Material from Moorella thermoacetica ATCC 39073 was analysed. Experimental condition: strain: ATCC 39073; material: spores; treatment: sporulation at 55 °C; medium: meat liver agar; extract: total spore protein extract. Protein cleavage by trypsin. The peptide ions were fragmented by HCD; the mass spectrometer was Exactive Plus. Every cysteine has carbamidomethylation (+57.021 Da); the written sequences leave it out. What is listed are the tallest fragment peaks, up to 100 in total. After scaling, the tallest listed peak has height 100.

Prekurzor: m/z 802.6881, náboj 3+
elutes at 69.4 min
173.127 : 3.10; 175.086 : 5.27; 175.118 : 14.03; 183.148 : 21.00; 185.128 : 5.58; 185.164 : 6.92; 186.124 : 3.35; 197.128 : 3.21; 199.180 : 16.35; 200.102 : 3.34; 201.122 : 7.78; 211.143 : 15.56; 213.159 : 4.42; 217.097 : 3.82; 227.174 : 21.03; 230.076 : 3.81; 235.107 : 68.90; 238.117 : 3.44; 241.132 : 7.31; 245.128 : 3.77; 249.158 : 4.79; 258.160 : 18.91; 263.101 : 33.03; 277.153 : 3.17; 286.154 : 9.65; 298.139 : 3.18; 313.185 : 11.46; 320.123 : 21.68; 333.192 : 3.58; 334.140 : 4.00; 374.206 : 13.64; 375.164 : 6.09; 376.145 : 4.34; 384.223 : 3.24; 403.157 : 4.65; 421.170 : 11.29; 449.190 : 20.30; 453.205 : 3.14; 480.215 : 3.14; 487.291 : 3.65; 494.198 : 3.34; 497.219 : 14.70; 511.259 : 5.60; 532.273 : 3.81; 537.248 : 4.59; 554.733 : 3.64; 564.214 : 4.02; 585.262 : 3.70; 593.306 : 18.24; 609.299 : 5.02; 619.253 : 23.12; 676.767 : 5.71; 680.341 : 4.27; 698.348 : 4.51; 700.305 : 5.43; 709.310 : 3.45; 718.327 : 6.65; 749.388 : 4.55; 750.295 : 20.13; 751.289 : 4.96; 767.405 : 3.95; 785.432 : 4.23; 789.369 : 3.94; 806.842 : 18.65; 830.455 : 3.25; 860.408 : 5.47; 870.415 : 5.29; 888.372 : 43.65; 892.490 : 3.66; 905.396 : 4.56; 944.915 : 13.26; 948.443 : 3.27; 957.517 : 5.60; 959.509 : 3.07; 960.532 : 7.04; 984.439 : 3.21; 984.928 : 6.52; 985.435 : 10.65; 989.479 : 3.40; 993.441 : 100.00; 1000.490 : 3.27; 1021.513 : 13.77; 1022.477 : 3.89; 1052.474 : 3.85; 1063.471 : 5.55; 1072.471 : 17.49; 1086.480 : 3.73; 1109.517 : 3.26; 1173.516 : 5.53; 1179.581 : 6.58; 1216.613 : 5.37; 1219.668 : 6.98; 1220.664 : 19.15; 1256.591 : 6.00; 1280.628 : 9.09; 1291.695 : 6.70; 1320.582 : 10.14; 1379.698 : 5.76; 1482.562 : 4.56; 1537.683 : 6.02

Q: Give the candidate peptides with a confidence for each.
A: DFGTPLYIFDEDCIRDNCR - firm

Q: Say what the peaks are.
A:
* 235.107 = a2
* 888.372 = y13(2+)
* 263.101 = b2
* 619.253 = y9(2+)
* 320.123 = b3
* 183.148 = internal PL-28
* 449.190 = y3
* 750.295 = y11(2+)
* 806.842 = y12(2+)
* 1072.471 = y17(2+)
* 211.143 = internal PL
* 497.219 = y7(2+)
* 175.118 = y1
* 374.206 = internal PLY
* 944.915 = y14(2+)
* 421.170 = b4
* 985.435 = y15-17(2+)+i
* 984.928 = y15-17(2+)
* 676.767 = y10(2+)
* 1063.471 = y17-18(2+)
* 249.158 = internal LY-28
* 403.157 = b4-18
* 1482.562 = y11-17
* 749.388 = internal PLYIFD
* 564.214 = y4
* 230.076 = internal DN
* 487.291 = internal PLYI
* 554.733 = y8(2+)
* 984.439 = y15-18(2+)
* 277.153 = internal LY